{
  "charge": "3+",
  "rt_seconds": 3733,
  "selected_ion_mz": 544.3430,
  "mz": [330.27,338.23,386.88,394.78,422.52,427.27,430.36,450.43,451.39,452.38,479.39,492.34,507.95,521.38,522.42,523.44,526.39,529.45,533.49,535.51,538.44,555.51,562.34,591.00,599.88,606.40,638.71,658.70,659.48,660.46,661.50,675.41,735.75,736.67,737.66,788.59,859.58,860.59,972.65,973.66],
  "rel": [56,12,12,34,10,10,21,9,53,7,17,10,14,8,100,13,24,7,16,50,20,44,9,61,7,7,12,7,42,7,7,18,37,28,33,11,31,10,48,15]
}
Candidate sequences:
  [TMTpro]-QELIALHAK[TMTpro], near certain
Mods: a TMTpro tag on the N-terminus and a TMTpro tag on K9 | Formula: C62[13C]14H129N15[15N]4O19 | Precursor error: +0.5 ppm | Intensity explained: 74% | Backbone bonds with an ion: 8 of 8 | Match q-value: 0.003 | Source protein: Large ribosomal subunit protein eL19 (RpL19, P36241) | Species: Drosophila melanogaster | Precursor neutral mass: 1630.007 Da
What each peak is:
- y3++, 330.27
- b3++, 338.23
- y4++, 386.88
- b4++, 394.78
- y5++, 422.52
- b5++, 430.36
- y1, 451.39
- y1 iso1, 452.38
- y2, 522.42
- y2 iso1, 523.44
- y7++, 535.51
- p-H2O+++, 538.44
- b7++, 555.51
- b2, 562.34
- b8++, 591.00
- y8++, 599.88
- y3, 659.48
- y3 iso1, 660.46
- b3, 675.41
- b4, 788.59
- b5, 859.58
- b5 iso1, 860.59
- b6, 972.65
- b6 iso1, 973.66

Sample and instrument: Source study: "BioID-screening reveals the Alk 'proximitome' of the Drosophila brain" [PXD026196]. Organism: Drosophila melanogaster. The study maps proteins in proximity to the receptor tyrosine kinase Alk in the Drosophila larval brain by in vivo proximity labelling with BirA*, TurboID and miniTurbo fused to endogenous Alk via CRISPR/Cas9 knock-in. Biotinylated proteins were enriched on streptavidin and quantified by multiplexed TMTpro LC-MS/MS against control brains. Conditions of this sample: material: larval brain; extract: streptavidin pull-down of biotinylated proteins. The protein sample was treated with trypsin for digestion. The fragmentation method was CID, and the measurements were made on Orbitrap Fusion Lumos. Fragment tolerance: 0.5 m/z.